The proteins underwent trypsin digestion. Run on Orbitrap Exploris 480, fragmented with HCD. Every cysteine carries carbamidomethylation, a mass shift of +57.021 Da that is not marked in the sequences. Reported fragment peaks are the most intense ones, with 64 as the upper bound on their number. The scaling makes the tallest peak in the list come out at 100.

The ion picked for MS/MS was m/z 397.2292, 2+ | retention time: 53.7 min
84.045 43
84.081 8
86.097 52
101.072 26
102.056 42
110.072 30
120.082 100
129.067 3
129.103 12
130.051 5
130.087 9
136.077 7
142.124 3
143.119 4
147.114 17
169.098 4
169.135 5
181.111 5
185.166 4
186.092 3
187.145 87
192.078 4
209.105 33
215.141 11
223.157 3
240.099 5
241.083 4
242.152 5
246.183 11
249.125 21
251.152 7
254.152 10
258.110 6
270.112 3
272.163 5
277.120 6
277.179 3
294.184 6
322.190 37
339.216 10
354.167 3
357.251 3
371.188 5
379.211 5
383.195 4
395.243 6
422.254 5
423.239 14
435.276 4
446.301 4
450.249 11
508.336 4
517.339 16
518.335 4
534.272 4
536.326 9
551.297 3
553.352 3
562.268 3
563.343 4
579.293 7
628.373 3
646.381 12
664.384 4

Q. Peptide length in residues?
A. Peptide length = 7 residues.

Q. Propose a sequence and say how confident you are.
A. {"FEASLVK": "98%"}

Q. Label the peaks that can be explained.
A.
| m/z | ion |
|---|---|
| 84.045 | imm(E-H2O) |
| 84.081 | imm(K-NH3) |
| 86.097 | imm(L/I) |
| 102.056 | imm(E) |
| 120.082 | imm(F) |
| 129.103 | y1-H2O |
| 130.087 | y1-NH3 |
| 147.114 | y1 |
| 215.141 | y4-NH3^2+ |
| 246.183 | y2 |
| 249.125 | a2 |
| 254.152 | internal-ASL-H2O |
| 272.163 | internal-ASL |
| 277.120 | b2 |
| 446.301 | y4 |
| 517.339 | y5 |
| 628.373 | y6-H2O |
| 646.381 | y6 |

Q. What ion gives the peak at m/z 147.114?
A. The annotation at m/z 147.114 is y1, which stands for the last residue (K), charge 1+.

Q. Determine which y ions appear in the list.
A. y1, y2, y4, y5 and y6.

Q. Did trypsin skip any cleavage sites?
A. No missed cleavages.